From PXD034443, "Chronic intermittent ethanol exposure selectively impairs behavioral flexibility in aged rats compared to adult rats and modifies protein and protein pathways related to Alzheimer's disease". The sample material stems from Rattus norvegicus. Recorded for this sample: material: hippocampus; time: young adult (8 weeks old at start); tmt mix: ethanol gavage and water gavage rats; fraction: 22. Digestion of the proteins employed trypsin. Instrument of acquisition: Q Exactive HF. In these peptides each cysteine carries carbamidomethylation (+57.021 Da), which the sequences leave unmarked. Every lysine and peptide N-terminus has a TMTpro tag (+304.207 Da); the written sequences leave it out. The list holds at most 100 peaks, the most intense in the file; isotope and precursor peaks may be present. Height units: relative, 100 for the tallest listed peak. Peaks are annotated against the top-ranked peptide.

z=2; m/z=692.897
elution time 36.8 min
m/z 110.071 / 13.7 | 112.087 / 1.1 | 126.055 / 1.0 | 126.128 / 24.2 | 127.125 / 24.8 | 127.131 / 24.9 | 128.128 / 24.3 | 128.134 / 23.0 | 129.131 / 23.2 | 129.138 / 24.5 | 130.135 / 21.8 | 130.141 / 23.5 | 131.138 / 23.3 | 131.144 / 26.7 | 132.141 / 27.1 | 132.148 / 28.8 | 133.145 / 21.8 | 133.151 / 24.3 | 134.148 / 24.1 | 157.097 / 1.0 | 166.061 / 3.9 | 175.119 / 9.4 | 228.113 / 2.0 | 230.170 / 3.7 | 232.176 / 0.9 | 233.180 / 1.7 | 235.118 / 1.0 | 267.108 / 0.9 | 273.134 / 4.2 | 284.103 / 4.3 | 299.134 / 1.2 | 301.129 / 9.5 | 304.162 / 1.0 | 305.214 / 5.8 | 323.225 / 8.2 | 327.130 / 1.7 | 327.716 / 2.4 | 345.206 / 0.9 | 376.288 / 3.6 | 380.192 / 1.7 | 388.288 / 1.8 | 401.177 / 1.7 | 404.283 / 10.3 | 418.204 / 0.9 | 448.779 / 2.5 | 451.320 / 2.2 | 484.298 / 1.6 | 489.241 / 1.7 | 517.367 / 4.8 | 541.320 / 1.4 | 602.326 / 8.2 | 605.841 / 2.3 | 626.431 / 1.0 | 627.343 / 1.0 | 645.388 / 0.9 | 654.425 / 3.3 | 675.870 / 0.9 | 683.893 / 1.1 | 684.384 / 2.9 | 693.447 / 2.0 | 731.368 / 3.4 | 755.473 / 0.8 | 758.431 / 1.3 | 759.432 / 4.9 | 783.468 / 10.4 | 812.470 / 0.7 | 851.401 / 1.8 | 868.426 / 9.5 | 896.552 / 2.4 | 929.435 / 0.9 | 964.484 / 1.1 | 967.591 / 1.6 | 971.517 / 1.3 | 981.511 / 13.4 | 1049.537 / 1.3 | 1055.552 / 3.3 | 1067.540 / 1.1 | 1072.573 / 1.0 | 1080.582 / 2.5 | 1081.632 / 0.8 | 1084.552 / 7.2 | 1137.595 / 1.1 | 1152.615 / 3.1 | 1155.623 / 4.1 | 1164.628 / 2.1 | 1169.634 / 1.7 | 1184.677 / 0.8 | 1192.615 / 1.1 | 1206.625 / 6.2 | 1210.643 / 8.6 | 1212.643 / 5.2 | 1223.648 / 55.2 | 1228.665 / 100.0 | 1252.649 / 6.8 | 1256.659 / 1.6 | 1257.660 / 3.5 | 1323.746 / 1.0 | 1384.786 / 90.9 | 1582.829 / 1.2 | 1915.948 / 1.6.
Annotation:
175.119 → y1
304.162 → y2
418.204 → y3
489.241 → y4
602.326 → y5
731.368 → y6
868.426 → y7
981.511 → y8
404.283 → b1
517.367 → b2
654.425 → b3
783.468 → b4
896.552 → b5
448.779 → b5 2+
967.591 → b6
484.298 → b6 2+
1081.632 → b7
541.320 → b7 2+
605.841 → b8 2+
401.177 → y3-NH3
851.401 → y7-NH3
964.484 → y8-NH3
376.288 → a1
626.431 → a3
755.473 → a4
683.893 → precursor-H2O 2+
684.384 → precursor-NH3 2+
1384.786 → precursor
380.192 → internal-IHE
110.071 → Imm-H
112.087 → Imm-R-NH3
305.214 → whole tag
126.128 → reporter
127.125 → reporter
127.131 → reporter
128.128 → reporter
128.134 → reporter
129.131 → reporter
129.138 → reporter
130.135 → reporter
130.141 → reporter
131.138 → reporter
131.144 → reporter
132.141 → reporter
132.148 → reporter
133.145 → reporter
133.151 → reporter
134.148 → reporter
Candidate sequences:
* VIHELANER	99%
Modified residues: only the fixed ones; Monoisotopic mass: 1383.7795 Da; Share of listed intensity explained: 68%; Backbone bonds with an ion: 8 of 8; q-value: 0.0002; Residues whose order the peaks leave open: none